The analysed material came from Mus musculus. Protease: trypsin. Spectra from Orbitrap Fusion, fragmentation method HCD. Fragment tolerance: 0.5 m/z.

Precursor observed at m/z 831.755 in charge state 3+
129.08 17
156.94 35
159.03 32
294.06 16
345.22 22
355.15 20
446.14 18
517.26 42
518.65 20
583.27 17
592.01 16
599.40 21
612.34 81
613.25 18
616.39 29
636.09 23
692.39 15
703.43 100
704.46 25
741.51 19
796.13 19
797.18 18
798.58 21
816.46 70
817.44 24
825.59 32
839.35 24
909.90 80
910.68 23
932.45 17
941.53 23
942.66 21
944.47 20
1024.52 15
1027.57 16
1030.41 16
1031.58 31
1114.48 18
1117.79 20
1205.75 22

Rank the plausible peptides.
TRSGPLPSSSGSSSSSSQLSVATLGR (0.99)

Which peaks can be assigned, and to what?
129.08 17 [n/a]
156.94 35 [n/a]
159.03 32 [n/a]
294.06 16 [n/a]
345.22 22 [y3 or b3]
355.15 20 [b7^2]
446.14 18 [y4]
517.26 42 [y5]
518.65 20 [n/a]
583.27 17 [n/a]
592.01 16 [n/a]
599.40 21 [y6-NH3]
612.34 81 [b6]
613.25 18 [b6 M+1]
616.39 29 [y6]
636.09 23 [n/a]
692.39 15 [b7-NH3]
703.43 100 [y7]
704.46 25 [y7 M+1]
741.51 19 [n/a]
796.13 19 [n/a]
797.18 18 [n/a]
798.58 21 [n/a]
816.46 70 [y8]
817.44 24 [y8 M+1]
825.59 32 [prec-H2O^3]
839.35 24 [b18^2]
909.90 80 [n/a]
910.68 23 [n/a]
932.45 17 [y20-H2O^2]
941.53 23 [y20^2]
942.66 21 [n/a]
944.47 20 [y9]
1024.52 15 [b22^2]
1027.57 16 [b11]
1030.41 16 [n/a]
1031.58 31 [y10]
1114.48 18 [b12]
1117.79 20 [n/a]
1205.75 22 [y12]

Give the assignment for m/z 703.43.
The signal at m/z 703.43 is annotated y7: the last 7 residues (SVATLGR), charge 1+.

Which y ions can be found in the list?
y4, y5, y6, y7, y8, y9, y10, y12 and y20.

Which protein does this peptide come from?
Pleckstrin homology-like domain family B member 1 (Phldb1, Q6PDH0), residues 981 to 1006.